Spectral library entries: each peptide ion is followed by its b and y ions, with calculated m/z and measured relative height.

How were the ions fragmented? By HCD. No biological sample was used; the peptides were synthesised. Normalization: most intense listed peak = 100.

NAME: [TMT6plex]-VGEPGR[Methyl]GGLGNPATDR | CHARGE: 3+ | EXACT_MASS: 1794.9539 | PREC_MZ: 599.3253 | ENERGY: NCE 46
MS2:
- 175.12:100 y(1)
- 515.30:54 b(3)
- 619.35:51 b(11)²⁺
- 559.28:32 y(5)
- 957.47:23 y(10)
- 386.26:19 b(2)
- 641.34:19 y(13)²⁺
- 329.24:16 b(1)
- 562.32:16 b(10)²⁺
- 730.35:14 y(7)
- 669.38:9 b(5)
- 290.15:8 y(2)
- 391.19:8 y(3)
- 734.37:7 y(15)²⁺
- 900.45:7 y(9)
- 462.23:6 y(4)
- 667.87:5 b(12)²⁺
- 673.33:5 y(6)
- 843.43:5 y(8)
- 280.15:3 y(5)²⁺
- 612.36:3 b(4)
- 811.43:3 b(15)²⁺

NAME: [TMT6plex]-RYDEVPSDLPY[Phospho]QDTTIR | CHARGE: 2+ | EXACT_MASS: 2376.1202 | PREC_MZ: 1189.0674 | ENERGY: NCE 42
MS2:
- 490.30:100 y(4)
- 664.36:100 b(3)
- 1191.58:93 b(8)
- 175.12:89 y(1)
- 793.40:59 b(4)
- 386.27:39 b(1)
- 1186.55:31 y(9)
- 596.30:29 b(8)²⁺
- 288.20:24 y(2)
- 892.47:19 b(5)
- 389.25:16 y(3)
- 549.33:13 b(2)
- 605.33:9 y(5)
- 1073.47:8 y(8)
- 733.38:7 y(6)
- 1076.56:7 b(7)
- 1485.66:7 y(12)
- 1304.67:6 b(9)
- 652.84:5 b(9)²⁺

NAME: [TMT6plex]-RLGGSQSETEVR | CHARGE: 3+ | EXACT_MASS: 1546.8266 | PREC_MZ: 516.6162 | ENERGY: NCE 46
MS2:
- 274.19:100 y(2)
- 175.12:91 y(1)
- 522.79:34 b(8)²⁺
- 504.28:32 y(4)
- 720.35:28 y(6)
- 414.75:23 b(6)²⁺
- 458.26:22 b(7)²⁺
- 633.32:15 y(5)
- 193.64:14 b(1)²⁺
- 403.23:10 y(3)
- 700.43:10 b(5)
- 573.31:9 b(9)²⁺
- 350.72:8 b(5)²⁺
- 1049.49:6 y(10)
- 386.27:5 b(1)
- 828.49:5 b(6)
- 848.41:5 y(7)
- 307.20:4 b(4)²⁺
- 613.40:4 b(4)
- 637.83:4 b(10)²⁺
- 915.52:4 b(7)
- 1044.56:4 b(8)
- 1162.57:4 y(11)
- 556.38:3 b(3)
- 992.46:3 y(9)
- 278.69:2 b(3)²⁺
- 935.44:2 y(8)

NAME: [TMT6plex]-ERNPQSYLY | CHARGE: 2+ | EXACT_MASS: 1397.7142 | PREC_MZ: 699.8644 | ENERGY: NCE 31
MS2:
- 552.79:100 b(7)²⁺
- 609.33:89 b(8)²⁺
- 471.25:38 b(6)²⁺
- 1104.56:16 b(7)
- 427.74:14 b(5)²⁺
- 295.17:11 y(2)
- 629.36:11 b(3)
- 941.50:10 b(6)
- 182.08:8 y(1)
- 854.47:6 b(5)
- 363.71:5 b(4)²⁺
- 515.31:5 b(2)
- 770.37:5 y(6)
- 1040.52:5 y(8)
- 359.21:4 b(1)
- 1217.65:4 b(8)
- 726.41:1 b(4)

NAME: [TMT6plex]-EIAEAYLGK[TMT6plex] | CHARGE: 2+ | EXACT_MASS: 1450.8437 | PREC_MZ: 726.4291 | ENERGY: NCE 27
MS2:
- 433.30:100 y(2)
- 359.21:98 b(1)
- 672.38:88 b(4)
- 780.48:82 y(5)
- 709.44:80 y(4)
- 472.30:74 b(2)
- 743.41:70 b(5)
- 980.56:67 y(7)
- 546.38:64 y(3)
- 906.48:61 b(6)
- 543.33:58 b(3)
- 1019.56:51 b(7)
- 1093.65:50 y(8)
- 909.52:40 y(6)
- 376.28:16 y(1)
- 1076.58:10 b(8)

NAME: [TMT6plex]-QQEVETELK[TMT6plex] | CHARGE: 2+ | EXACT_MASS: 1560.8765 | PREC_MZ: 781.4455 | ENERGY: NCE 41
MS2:
- 615.33:100 b(3)
- 358.23:84 b(1)
- 376.28:74 y(1)
- 489.36:61 y(2)
- 843.44:54 b(5)
- 714.40:51 b(4)
- 486.29:46 b(2)
- 719.45:43 y(4)
- 1073.53:41 b(7)
- 848.49:33 y(5)
- 947.56:27 y(6)
- 944.49:26 b(6)
- 618.40:21 y(3)
- 1204.66:21 y(8)
- 1186.62:18 b(8)
- 1076.60:17 y(7)

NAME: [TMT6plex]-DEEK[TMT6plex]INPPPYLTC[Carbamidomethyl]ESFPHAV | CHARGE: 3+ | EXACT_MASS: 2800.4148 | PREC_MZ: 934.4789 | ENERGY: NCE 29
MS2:
- 594.34:100 b(6)²⁺
- 423.24:44 y(4)
- 1187.67:44 b(6)
- 642.86:43 b(7)²⁺
- 928.51:34 b(12)²⁺
- 1190.10:21 b(16)²⁺
- 877.99:20 b(11)²⁺
- 807.88:19 y(14)²⁺
- 537.32:15 b(5)²⁺
- 1116.57:15 b(15)²⁺
- 821.45:14 b(10)²⁺
- 1073.05:14 b(14)²⁺
- 326.18:11 y(3)
- 759.36:9 y(13)²⁺
- 480.77:8 b(4)²⁺
- 691.39:8 b(8)²⁺
- 1614.76:7 y(14)
- 345.20:6 b(1)
- 1420.66:6 y(12)
- 1008.53:5 b(13)²⁺
- 1047.46:5 y(9)
- 1517.71:5 y(13)
- 603.28:4 b(3)
- 1160.54:4 y(10)
- 1284.72:4 b(7)
- 657.34:3 y(6)

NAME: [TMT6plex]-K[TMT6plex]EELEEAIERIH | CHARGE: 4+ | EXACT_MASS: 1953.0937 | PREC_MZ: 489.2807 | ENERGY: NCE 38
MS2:
- 544.32:100 b(5)²⁺
- 423.26:88 b(3)²⁺
- 608.84:82 b(6)²⁺
- 554.30:57 y(4)
- 479.80:54 b(4)²⁺
- 156.08:52 y(1)
- 667.39:30 y(5)
- 644.36:26 b(7)²⁺
- 358.74:20 b(2)²⁺
- 562.65:17 b(10)³⁺
- 555.30:16 y(9)²⁺
- 738.43:16 y(6)
- 425.26:12 y(3)
- 334.20:8 y(5)²⁺
- 269.16:7 y(2)
- 294.22:6 b(1)²⁺
- 867.47:6 y(7)
- 369.72:4 y(6)²⁺
- 600.35:4 b(11)³⁺
- 765.43:4 b(9)²⁺
- 700.91:3 b(8)²⁺
- 213.13:2 y(3)²⁺
- 277.66:2 y(4)²⁺
- 587.43:1 b(1)
- 996.51:1 y(8)

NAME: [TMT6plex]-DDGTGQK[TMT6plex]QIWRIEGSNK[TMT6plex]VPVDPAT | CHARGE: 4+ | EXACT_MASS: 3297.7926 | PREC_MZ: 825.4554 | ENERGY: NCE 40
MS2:
- 460.22:100 b(2)
- 288.16:58 y(3)
- 644.85:54 b(8)²⁺
- 345.20:51 b(1)
- 701.39:35 b(9)²⁺
- 580.82:30 b(7)²⁺
- 867.82:17 b(17)³⁺
- 1122.59:16 b(16)²⁺
- 403.18:15 y(4)
- 517.25:13 b(3)
- 581.99:13 b(11)³⁺
- 662.70:13 b(13)³⁺
- 900.84:13 b(18)³⁺
- 191.10:11 y(2)
- 618.29:11 b(4)
- 794.43:11 b(10)²⁺
- 993.54:11 b(13)²⁺
- 120.07:10 y(1)
- 675.31:10 b(5)
- 1004.56:8 b(21)³⁺
- 872.48:7 b(11)²⁺
- 748.73:6 b(16)³⁺
- 599.30:5 y(6)
- 947.20:5 y(22)³⁺
- 681.71:3 b(14)³⁺

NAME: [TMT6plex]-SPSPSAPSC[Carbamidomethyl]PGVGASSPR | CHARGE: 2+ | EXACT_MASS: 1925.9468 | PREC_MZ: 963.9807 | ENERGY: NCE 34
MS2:
- 317.20:100 b(1)
- 1171.55:74 y(12)
- 1610.76:51 y(17)
- 501.29:46 b(3)
- 756.41:44 b(6)
- 1426.67:44 y(15)
- 805.88:40 y(17)²⁺
- 827.44:36 y(9)
- 1100.52:22 b(9)
- 685.37:19 b(5)
- 713.84:18 y(15)²⁺
- 574.29:15 y(6)
- 1242.59:12 y(13)
- 272.17:10 y(2)
- 586.28:9 y(12)²⁺
- 1329.62:9 y(14)
- 1353.67:8 b(12)
- 730.38:7 y(8)
- 1752.84:7 b(17)
- 359.20:6 y(3)
- 175.12:4 y(1)

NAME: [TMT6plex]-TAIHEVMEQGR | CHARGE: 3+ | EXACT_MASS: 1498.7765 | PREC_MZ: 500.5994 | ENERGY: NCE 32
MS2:
- 515.34:100 b(3)
- 391.22:93 b(5)²⁺
- 326.70:80 b(4)²⁺
- 719.35:62 y(6)
- 620.28:60 y(5)
- 848.39:49 y(7)
- 402.26:27 b(2)
- 440.76:26 b(6)²⁺
- 489.24:22 y(4)
- 493.23:15 y(8)²⁺
- 360.20:14 y(3)
- 652.40:11 b(4)
- 175.12:7 y(1)
- 506.28:4 b(7)²⁺
- 781.44:4 b(5)
- 985.45:4 y(8)
- 232.14:3 y(2)
- 570.80:3 b(8)²⁺
- 331.22:2 b(1)
- 310.64:1 y(5)²⁺
- 634.83:1 b(9)²⁺
- 663.34:1 b(10)²⁺
- 880.51:1 b(6)

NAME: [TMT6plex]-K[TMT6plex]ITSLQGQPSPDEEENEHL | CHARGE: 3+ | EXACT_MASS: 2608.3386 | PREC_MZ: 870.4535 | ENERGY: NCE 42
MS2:
- 444.80:100 b(4)²⁺
- 269.16:93 y(2)
- 565.37:64 b(6)²⁺
- 401.28:52 b(3)²⁺
- 587.43:52 b(1)
- 501.34:44 b(5)²⁺
- 593.88:43 b(7)²⁺
- 657.91:35 b(8)²⁺
- 294.22:23 b(1)²⁺
- 888.59:21 b(4)
- 350.76:18 b(2)²⁺
- 700.51:17 b(2)
- 801.56:16 b(3)
- 1001.68:16 b(5)
- 1129.73:13 b(6)
- 512.25:10 y(4)
- 1186.76:9 b(7)
- 398.20:8 y(3)
- 1314.81:8 b(8)
- 1111.45:6 y(9)
- 641.29:5 y(5)
- 899.37:5 y(7)
- 556.23:4 y(9)²⁺
- 1014.40:4 y(8)
- 749.95:3 b(10)²⁺
- 770.33:3 y(6)
- 1295.54:3 y(11)
- 1198.49:2 y(10)
- 706.44:1 b(9)²⁺

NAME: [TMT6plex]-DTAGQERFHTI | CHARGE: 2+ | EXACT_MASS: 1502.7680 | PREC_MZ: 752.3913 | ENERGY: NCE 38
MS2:
- 345.20:100 b(1)
- 1159.59:66 y(10)
- 636.32:59 b(9)²⁺
- 494.25:42 y(8)²⁺
- 517.28:34 y(4)
- 702.36:33 b(5)
- 673.38:32 y(5)
- 987.51:27 b(7)
- 1058.54:27 y(9)
- 686.84:25 b(10)²⁺
- 831.40:25 b(6)
- 446.24:24 b(2)
- 370.21:18 y(3)
- 574.30:13 b(4)
- 567.79:12 b(8)²⁺